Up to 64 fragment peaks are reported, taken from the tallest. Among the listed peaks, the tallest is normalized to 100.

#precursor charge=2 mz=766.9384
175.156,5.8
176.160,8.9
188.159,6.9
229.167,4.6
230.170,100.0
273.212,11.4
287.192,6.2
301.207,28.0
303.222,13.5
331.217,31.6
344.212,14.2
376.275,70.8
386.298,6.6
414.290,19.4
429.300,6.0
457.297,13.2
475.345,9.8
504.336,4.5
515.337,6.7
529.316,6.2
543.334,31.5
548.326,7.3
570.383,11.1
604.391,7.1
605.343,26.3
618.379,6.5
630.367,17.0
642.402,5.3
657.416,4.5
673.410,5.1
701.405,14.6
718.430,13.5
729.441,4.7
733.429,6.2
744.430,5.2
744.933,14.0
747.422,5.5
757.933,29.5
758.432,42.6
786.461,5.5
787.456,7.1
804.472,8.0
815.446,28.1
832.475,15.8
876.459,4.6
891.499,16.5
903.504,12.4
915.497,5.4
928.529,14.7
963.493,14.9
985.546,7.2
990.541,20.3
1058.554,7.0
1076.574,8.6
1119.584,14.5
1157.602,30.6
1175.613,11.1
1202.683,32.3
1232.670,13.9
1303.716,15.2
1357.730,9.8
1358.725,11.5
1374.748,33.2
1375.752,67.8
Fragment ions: y1 +K(tmt) 376.275; y3 +GD 548.326; y4 +G 605.343; y5 +L 718.430; y6 +N 832.475; y7 +A 903.504; y8 +S 990.541; y9 +E 1119.584; y10 +L 1232.670; b1 +(tmt)-A 301.207; b2 +L 414.290; b3 +E 543.334; b4 +S 630.367; b5 +A 701.405; b6 +N 815.446; b7 +L 928.529; b8 +G 985.546; b10 +GD 1157.602; a1 273.212; a2 386.298; a3 515.337; a5 673.410; a6 787.456; p-H2O 2+ 757.933; p-NH3 2+ 758.432; cleaved tag 230.170
ID: (tmt)-ALESANLGGDK(tmt) (prob. 99%)
Modified residues: a TMT 6/10/11-plex tag on the N-terminus and a TMT 6/10/11-plex tag on K11
Chemical formula: C60[13C]8H115N15[15N]2O22
Theoretical neutral mass: 1531.8612 Da
Error: +0.7 ppm
Bond coverage: 9 of 10
Order taken from the database: G9-D10

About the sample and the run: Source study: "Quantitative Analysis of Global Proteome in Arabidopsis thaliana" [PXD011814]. Biological source: Arabidopsis thaliana. Conditions of this sample: material: seedling. The protease here was trypsin. Run on Q Exactive, fragmented with HCD.